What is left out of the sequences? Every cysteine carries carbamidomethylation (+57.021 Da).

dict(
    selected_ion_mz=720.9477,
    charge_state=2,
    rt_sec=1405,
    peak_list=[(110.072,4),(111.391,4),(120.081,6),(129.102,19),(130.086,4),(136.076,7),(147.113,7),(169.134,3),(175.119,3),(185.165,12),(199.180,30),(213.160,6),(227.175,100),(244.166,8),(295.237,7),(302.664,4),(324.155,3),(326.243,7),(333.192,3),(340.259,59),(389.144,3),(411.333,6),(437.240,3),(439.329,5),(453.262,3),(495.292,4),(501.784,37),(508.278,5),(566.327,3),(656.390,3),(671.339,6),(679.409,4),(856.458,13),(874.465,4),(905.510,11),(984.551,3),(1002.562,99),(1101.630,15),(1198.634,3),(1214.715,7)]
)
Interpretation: LLIVPPELAYGKK
Estimated probability: 99%
Mods: none | Calculated mass: 1439.8752 Da | Intensity explained: 87% | Cleavages seen: 8 of 12 | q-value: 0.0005 | Taxon: Brachypodium distachyon
Ion assignments: 227.175 b2, 1002.562 y9, 340.259 b3, 501.784 y9++, 199.180 a2, 129.102 y1-H2O, 1101.630 y10, 185.165 int(IV-CO), 905.510 y8, 147.113 y1, 136.076 imm(Y), 326.243 int(LIV), 1214.715 y11, 213.160 int(IV), 411.333 a4, 671.339 int(PPELAY), 439.329 b4, 508.278 int(PPELA), 130.086 y1-NH3, 495.292 y4, 679.409 y6, 984.551 y9-H2O, 566.327 y5, 453.262 y8++, 324.155 int(PPE), 437.240 int(PPEL)

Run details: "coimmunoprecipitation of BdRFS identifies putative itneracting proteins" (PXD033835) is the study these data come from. The sample comes from Brachypodium distachyon. Sample details: material: leaf; health: healthy; extract: co-immunoprecipitation eluate, in-gel trypsin digest. Proteins were cut into peptides with trypsin. Note that the data were acquired on Q Exactive HF with HCD fragmentation.